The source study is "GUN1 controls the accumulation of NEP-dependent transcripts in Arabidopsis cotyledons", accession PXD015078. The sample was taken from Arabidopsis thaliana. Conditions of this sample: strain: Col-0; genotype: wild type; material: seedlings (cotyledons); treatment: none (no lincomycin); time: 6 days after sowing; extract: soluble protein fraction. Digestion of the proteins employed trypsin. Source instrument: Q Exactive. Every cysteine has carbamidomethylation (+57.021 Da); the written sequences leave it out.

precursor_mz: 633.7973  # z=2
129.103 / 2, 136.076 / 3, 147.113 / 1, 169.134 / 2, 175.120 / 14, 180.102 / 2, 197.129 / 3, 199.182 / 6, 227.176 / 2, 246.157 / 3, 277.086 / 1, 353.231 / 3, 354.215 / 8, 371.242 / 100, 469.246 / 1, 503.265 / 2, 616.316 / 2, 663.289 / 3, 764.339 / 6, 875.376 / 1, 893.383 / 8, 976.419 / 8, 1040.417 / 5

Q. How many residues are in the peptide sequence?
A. Length: 10 residues.

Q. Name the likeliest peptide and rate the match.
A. LLM[Oxidation]ETCQEAR 0.99

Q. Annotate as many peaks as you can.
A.
y1+ 175.120
a2+ 199.182
b2+ 227.176
y2+ 246.157
y4+ 503.265
y5+ 663.289
b6+ 764.339
b7-NH3+ 875.376
y7+ 893.383
y8-CH4SO+ 976.419
y8+ 1040.417

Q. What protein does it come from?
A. (thale cress) hypothetical protein (AN1_LOCUS16367, A0A654FJC0), residues 267 to 276.

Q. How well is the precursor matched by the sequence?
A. Against the calculated m/z of 633.7945, the error is +4.4 ppm.